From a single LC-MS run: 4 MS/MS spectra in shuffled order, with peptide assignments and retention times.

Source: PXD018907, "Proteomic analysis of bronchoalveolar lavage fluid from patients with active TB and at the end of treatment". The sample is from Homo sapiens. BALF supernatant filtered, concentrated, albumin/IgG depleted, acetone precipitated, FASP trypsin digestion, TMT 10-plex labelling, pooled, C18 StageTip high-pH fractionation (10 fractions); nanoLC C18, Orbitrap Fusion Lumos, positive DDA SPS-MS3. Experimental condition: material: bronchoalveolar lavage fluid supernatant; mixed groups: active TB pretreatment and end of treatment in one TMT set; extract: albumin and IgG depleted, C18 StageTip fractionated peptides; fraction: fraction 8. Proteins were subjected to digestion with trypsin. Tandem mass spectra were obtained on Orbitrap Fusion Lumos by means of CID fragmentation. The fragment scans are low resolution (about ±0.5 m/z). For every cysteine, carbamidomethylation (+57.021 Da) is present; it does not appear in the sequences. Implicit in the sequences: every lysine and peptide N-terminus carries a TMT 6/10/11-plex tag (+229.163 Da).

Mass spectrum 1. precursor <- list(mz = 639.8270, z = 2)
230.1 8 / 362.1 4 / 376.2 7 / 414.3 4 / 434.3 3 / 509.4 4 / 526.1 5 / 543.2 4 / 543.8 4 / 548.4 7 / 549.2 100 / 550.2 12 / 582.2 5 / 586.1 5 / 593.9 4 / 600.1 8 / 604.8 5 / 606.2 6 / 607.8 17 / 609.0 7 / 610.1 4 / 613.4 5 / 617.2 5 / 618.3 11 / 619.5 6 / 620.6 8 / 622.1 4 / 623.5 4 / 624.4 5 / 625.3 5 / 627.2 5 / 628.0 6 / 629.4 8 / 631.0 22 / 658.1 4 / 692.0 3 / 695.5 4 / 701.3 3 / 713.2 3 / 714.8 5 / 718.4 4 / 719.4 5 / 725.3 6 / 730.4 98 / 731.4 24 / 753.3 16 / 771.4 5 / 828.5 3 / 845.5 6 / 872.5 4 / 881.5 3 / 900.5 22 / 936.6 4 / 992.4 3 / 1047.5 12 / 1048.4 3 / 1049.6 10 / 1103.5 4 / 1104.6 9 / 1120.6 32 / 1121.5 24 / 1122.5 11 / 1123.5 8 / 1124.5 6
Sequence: GFDGFFFGR - 0.99
Marked peaks: {"y3-NH3": 362.1, "b2": 434.3, "b3": 549.2, "b3 M+1": 550.2, "b4": 606.2, "precursor-H2O++": 631.0, "y6-NH3": 713.2, "y6": 730.4, "y6 M+1": 731.4, "b5": 753.3, "y7": 845.5, "b6": 900.5, "y8": 992.4, "b7": 1047.5, "b7 M+1": 1048.4, "b8": 1104.6}
Retention time: 93.2 min

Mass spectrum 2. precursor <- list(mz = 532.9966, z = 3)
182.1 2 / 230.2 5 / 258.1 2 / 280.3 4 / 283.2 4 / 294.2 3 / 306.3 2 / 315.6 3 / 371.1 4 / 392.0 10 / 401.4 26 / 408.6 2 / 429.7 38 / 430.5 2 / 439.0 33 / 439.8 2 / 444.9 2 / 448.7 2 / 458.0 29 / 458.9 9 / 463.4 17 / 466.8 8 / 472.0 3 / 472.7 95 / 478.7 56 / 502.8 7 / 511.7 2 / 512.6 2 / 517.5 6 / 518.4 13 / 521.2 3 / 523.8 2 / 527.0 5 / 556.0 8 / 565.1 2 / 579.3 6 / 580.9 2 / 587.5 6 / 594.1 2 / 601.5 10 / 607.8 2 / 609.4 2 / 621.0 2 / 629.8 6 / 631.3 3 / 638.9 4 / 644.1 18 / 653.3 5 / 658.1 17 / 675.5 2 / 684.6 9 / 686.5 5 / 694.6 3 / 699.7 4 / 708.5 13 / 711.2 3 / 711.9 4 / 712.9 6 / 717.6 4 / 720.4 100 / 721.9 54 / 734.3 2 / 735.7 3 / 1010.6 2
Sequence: KKPCITY - 0.99
Marked peaks: {"y1": 182.1, "y2": 283.2, "b1++": 294.2, "b4+++": 401.4, "b5+++": 439.0, "b6+++ or b2++": 472.7, "b1": 587.5, "b4++": 601.5, "y5": 653.3, "b5++": 658.1, "b6++": 708.5, "y6": 1010.6}
Retention time: 49.7 min

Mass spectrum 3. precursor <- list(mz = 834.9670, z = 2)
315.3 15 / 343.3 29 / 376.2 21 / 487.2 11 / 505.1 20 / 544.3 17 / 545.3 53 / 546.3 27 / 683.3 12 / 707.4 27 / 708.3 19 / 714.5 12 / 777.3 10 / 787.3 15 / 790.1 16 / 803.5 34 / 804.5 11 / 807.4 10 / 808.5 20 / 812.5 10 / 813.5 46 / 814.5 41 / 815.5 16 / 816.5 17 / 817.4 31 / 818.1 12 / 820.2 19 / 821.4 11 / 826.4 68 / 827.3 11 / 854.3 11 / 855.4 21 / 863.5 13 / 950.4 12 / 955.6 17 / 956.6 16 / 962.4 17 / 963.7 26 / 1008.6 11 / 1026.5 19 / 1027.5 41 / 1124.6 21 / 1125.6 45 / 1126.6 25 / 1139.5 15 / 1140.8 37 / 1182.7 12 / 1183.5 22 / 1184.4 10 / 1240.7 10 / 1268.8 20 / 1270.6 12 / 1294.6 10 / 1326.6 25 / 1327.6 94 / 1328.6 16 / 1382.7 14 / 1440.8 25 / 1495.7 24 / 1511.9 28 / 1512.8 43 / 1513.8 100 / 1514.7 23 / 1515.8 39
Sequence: LGSGYFTAIQNLR - 0.99
Marked peaks: {"a1": 315.3, "b1": 343.3, "b3": 487.2, "b4": 544.3, "b5": 707.4, "y6": 714.5, "b6": 854.3, "b7": 955.6, "y8": 962.4, "b8-H2O": 1008.6, "b8": 1026.5, "y9": 1125.6, "y9 M+1": 1126.6, "b9": 1139.5, "y10": 1182.7, "y12": 1326.6}
Retention time: 87.0 min

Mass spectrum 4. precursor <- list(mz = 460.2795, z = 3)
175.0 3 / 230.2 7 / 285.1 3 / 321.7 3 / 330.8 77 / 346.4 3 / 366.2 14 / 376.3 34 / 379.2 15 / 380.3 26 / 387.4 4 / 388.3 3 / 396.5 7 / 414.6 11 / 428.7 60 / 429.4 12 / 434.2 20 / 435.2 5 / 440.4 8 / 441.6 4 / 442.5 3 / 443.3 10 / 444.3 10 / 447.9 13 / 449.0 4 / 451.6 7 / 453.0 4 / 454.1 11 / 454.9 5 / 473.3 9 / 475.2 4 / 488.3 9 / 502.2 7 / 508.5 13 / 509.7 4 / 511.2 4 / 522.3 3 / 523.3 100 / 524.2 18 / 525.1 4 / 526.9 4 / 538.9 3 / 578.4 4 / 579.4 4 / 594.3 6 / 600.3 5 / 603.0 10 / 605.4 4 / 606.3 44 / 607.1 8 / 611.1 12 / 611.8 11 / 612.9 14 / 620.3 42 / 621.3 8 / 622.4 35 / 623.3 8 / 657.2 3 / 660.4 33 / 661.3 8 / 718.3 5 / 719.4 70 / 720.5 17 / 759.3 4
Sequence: VNYIHFK - 0.95
Marked peaks: {"y3++": 330.8, "y1": 376.3, "y4++": 387.4, "b5++": 428.7, "b2": 443.3, "y2": 523.3, "y2 M+1": 524.2, "a3": 578.4, "b3": 606.3, "b3 M+1": 607.1, "y3": 660.4, "y3 M+1": 661.3, "b4": 719.4, "b4 M+1": 720.5}
Retention time: 60.8 min